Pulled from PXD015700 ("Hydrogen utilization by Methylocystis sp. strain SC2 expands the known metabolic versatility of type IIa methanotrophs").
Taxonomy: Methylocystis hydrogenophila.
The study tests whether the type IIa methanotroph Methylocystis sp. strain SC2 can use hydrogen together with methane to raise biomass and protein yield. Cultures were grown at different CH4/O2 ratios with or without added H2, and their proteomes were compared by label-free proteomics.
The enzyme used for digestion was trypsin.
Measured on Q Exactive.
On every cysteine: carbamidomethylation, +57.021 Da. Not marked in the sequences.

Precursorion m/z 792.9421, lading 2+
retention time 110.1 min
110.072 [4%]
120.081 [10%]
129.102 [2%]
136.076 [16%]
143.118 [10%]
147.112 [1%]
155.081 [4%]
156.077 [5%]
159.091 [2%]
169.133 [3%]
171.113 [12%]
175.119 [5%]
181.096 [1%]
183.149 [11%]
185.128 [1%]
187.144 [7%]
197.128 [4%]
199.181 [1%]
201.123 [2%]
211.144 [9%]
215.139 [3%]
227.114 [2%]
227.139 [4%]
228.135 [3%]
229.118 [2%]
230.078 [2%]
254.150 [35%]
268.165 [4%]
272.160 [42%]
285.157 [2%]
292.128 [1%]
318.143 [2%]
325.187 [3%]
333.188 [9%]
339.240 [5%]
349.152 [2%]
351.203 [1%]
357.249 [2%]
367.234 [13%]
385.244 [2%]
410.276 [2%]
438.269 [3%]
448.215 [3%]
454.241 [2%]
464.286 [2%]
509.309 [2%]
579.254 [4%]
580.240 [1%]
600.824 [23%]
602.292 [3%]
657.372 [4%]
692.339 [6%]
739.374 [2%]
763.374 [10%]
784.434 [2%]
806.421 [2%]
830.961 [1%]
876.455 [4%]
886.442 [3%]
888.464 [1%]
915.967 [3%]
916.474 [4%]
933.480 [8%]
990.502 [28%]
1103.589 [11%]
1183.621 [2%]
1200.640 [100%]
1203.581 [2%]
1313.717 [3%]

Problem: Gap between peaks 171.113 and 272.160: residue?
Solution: Here the gap is 101.047, a match for threonine (T) with its residue mass of 101.048.

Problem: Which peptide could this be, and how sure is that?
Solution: GITLPLGGLALMDASR (99%)

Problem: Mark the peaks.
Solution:
143.118: a2
171.113: b2
175.119: y1
183.149: int(LP-CO)
185.128: int(LA)
187.144: int(IT-CO)
197.128: int(IT-H2O)
211.144: int(LP)
215.139: int(IT)
228.135: int(LGG)
254.150: b3-H2O
268.165: int(PLG)
272.160: b3
325.187: int(PLGG)
333.188: y3
357.249: a4
367.234: b4-H2O
385.244: b4
438.269: int(PLGGL)
448.215: y4
464.286: b5-H2O
509.309: int(PLGGLA)
579.254: y5
600.824: y12++
692.339: y6
763.374: y7
784.434: precursor-NH3++
876.455: y8
933.480: y9
990.502: y10
1103.589: y11
1183.621: y12-NH3
1200.640: y12
1313.717: y13

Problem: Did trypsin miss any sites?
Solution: Zero.

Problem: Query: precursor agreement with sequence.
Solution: The expected m/z is 792.9425, making the error -0.5 ppm.

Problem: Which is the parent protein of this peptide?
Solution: exopolyphosphatase (ppx, A0ABX6EHZ0, Methylocystis rosea), residues 168 to 183.